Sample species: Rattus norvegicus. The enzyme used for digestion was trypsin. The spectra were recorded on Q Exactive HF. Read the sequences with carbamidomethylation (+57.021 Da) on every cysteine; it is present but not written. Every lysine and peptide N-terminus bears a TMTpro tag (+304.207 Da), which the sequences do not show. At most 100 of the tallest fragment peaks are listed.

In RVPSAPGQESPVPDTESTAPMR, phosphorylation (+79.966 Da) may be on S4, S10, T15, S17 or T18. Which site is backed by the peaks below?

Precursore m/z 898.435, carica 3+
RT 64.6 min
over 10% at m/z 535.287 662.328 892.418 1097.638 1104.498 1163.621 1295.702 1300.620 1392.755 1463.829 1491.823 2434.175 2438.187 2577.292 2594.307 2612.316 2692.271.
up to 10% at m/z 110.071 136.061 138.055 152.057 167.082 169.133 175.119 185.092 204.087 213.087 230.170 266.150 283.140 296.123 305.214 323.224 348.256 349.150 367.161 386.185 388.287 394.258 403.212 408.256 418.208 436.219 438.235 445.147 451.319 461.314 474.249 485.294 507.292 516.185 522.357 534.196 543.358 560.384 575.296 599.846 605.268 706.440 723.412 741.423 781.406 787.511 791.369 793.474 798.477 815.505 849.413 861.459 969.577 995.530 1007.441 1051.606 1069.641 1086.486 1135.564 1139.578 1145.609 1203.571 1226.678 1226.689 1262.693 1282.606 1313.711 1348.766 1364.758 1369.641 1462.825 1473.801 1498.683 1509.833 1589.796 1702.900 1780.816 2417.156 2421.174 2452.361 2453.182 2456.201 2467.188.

ion(s): y10 at 1104.498, y12 at 1300.620 and b12 at 1589.796 | fits: S10 | does not fit: T15. Localization to S10 is in line with b5 at 815.505, b8 at 1097.638 and b9 at 1226.678; localization to S4 is not. y6 at 662.328, y10 at 1104.498 and y12 at 1300.620: consistent with S10, not with S17. Position of the modification: S10. Written out: RVPSAPGQES[+79.9663]PVPDTESTAPMR.

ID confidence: 0.99
Annotated peaks: 175.119 y1, 403.212 y3, 474.249 y4, 575.296 y5, 662.328 y6, 791.369 y7, 892.418 y8, 1007.441 y9, 1104.498 y10, 1203.571 y11, 1300.620 y12, 461.314 b1, 560.384 b2, 815.505 b5, 408.256 b5 2+, 969.577 b7, 485.294 b7 2+, 1097.638 b8, 1226.678 b9, 1589.796 b12, 386.185 y3-NH3, 1086.486 y10-H2O, 1282.606 y12-H2O, 1369.641 y13-H3PO4, 1498.683 y14-H3PO4, 1780.816 y17-H3PO4, 543.358 b2-NH3, 798.477 b5-NH3, 1295.702 b10-H3PO4, 1392.755 b11-H3PO4, 1491.823 b12-H3PO4, 787.511 a5, 1069.641 a8, 167.082 int. PS-H2O, 185.092 int. PS, 213.087 int. PD, 283.140 int. PGQ, 305.214 cleaved tag